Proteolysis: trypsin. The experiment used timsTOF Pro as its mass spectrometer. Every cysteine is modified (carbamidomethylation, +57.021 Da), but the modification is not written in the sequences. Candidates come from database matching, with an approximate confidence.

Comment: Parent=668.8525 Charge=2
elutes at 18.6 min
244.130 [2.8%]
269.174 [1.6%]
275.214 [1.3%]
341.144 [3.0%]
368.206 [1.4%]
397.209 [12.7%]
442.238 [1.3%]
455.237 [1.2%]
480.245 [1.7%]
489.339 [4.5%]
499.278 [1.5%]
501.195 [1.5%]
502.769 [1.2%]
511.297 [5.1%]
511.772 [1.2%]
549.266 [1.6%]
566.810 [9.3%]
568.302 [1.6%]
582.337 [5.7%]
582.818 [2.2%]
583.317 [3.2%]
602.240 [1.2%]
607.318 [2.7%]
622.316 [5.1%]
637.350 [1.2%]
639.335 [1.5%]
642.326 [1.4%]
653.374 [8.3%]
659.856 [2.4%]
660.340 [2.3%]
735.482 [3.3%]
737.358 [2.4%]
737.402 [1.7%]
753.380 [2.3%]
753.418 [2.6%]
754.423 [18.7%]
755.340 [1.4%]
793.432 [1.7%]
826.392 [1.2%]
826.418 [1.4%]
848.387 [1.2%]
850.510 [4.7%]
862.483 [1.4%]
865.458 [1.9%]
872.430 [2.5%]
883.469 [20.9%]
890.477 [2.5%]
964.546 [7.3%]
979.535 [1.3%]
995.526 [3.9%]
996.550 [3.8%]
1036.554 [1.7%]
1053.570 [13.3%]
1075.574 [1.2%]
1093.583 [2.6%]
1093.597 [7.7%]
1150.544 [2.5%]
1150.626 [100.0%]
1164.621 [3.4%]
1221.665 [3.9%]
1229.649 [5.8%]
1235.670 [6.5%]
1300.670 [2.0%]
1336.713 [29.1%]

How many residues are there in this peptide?
Residues: 13.

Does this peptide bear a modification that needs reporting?
No, none.

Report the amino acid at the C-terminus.
That is lysine (K).

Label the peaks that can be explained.
244.130 → y2-NH3
341.144 → b4
397.209 → int. PGLE
442.238 → y8++
511.297 → y4
566.810 → y11-H2O++
582.337 → y5
653.374 → y6
660.340 → prec-NH3++
737.358 → b8-H2O
737.402 → y7-NH3
754.423 → y7
826.392 → b9
865.458 → y8-H2O
883.469 → y8
979.535 → y9-NH3
996.550 → y9
1036.554 → y10-NH3
1053.570 → y10
1150.626 → y11
1221.665 → y12

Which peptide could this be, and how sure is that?
1. DAPGLETAALHNK [99%]

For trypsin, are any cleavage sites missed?
Missed sites: 0.